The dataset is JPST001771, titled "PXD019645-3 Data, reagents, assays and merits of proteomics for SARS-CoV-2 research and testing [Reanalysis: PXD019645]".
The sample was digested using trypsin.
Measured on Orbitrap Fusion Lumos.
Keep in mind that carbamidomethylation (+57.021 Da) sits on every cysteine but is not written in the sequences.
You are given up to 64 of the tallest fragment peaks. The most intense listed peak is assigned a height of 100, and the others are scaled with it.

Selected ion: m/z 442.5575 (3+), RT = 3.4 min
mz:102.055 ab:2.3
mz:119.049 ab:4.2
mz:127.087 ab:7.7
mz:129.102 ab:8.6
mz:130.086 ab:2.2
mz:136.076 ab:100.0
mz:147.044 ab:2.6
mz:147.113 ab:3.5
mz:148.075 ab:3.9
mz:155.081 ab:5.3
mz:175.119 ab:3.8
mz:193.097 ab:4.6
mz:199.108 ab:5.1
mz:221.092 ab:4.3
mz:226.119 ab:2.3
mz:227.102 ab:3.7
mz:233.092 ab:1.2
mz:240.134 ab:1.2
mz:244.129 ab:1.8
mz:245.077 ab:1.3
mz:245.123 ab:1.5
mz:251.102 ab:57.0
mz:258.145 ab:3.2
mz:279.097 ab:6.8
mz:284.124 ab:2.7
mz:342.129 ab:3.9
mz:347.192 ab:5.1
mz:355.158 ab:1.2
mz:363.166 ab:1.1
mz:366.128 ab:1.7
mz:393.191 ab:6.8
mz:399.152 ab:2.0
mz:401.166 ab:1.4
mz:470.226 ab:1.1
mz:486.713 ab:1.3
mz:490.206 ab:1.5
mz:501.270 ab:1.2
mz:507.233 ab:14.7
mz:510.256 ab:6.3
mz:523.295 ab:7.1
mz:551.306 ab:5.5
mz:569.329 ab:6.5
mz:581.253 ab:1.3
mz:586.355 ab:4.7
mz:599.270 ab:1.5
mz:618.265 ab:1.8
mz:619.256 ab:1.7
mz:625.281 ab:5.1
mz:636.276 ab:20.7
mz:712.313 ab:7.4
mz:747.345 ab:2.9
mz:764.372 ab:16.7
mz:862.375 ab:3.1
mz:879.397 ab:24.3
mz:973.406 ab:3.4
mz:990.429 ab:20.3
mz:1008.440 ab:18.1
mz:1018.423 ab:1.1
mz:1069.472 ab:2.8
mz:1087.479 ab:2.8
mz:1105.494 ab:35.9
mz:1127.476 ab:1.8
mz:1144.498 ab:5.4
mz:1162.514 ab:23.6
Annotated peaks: 147.11: y1+ | 347.19: y3+ | 510.26: y4+ | 625.28: y5+ | 712.31: y6+ | 1069.47: y9+ | 129.10: b2++ | 501.27: b4+ | 130.09: y1-NH3+ | 258.15: y2-H2O+ | 1162.51: b10-NH3+ | 366.13: int SDY | 102.06: imm(E) | 136.08: imm(Y)
Call: KKDELSDYAEK
Conf.: 99%
PTMs: none | Chemical formula: C57H92N14O22 | Mass error: -0.3 ppm | Explained intensity: 34% | Stretches of unproven order: D3-E4, A9-E10